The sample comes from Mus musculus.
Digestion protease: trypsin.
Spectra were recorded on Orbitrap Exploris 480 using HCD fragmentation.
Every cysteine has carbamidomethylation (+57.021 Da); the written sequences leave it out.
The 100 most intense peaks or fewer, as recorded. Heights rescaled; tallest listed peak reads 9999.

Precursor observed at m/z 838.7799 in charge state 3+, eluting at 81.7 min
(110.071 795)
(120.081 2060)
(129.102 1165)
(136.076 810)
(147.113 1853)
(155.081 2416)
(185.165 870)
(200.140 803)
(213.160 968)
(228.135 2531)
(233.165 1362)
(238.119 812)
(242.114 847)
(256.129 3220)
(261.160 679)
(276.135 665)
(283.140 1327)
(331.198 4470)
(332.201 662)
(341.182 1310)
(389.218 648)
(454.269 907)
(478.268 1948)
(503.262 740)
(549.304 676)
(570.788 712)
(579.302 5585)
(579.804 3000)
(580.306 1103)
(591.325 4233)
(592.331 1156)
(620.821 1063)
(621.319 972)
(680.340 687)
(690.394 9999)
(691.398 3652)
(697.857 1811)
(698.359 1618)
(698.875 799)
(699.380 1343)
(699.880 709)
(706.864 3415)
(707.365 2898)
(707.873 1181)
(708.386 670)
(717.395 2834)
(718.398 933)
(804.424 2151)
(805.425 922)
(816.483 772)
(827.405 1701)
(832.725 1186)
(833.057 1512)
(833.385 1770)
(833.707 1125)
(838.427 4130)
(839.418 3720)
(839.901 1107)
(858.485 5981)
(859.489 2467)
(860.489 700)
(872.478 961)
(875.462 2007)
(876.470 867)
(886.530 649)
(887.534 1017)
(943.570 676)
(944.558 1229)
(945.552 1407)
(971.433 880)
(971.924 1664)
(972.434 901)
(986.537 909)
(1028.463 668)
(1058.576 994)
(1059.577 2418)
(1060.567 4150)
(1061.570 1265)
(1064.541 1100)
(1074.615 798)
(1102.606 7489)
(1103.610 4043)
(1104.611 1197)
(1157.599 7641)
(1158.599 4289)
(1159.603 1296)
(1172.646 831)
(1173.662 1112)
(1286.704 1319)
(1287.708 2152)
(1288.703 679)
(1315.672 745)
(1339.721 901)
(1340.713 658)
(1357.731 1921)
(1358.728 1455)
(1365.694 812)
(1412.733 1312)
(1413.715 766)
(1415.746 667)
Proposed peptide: (+42.01)-AQVLHVPAPFPGTPGQASPAAFPSK, 99%
Modifications: acetylation on the N-terminus; Formula: C117H176N30O32; Calculated mass: 2513.3067 Da; Precursor error: +4.4 ppm; Matched intensity: 70%; Cleavages seen: 16 of 24; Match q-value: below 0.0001; Observed mass: 2513.318 Da; Residues whose order the peaks leave open: A1-Q2, P7-A8, P9-F10, G12-T13, P14-Q16, P19-A20, P23-S24
Interpreted peaks: imm H 110.071, imm F 120.081, y1-H2O 129.102, y1 147.113, int. PG 155.081, int. VL-CO 185.165, int. QV-CO 200.140, int. VL 213.160, int. QV 228.135, int. PGT-H2O 238.119, b2 242.114, int. PGT 256.129, int. PGQ 283.140, y3 331.198, y3 isotope 332.201, b3 341.182, b4 454.269, y4 478.268, y5 549.304, y12-NH3++ 570.788, y12++ 579.302, y12++ isotope 579.804, y12++ 2nd isotope 580.306, b5 591.325, b5 isotope 592.331, y13-H2O++ 620.821, y13-H2O++ isotope 621.319, b6 690.394, b6 isotope 691.398, y15-H2O++ 697.857, y15-H2O++ isotope 698.359, y7-H2O 699.380, y15++ 706.864, y15++ isotope 707.365, y15++ 2nd isotope 707.873, y7 717.395, y7 isotope 718.398, y8 804.424, y8 isotope 805.425, b8 858.485, b8 isotope 859.489, b8 2nd isotope 860.489, y9 875.462, y9 isotope 876.470, a10 1074.615, b10 1102.606, b10 isotope 1103.610, b10 2nd isotope 1104.611, y12 1157.599, y12 isotope 1158.599, y12 2nd isotope 1159.603, y14 1315.672, b13-H2O 1339.721, b13-H2O isotope 1340.713, b13 1357.731, b13 isotope 1358.728, y15 1412.733
Probably co-isolated: IFQNLDGALDEVVLK, 2+, precursor 837.46. Ions: b2 261.160, b3 389.218, b4 503.262, y8 886.530, y10 1058.576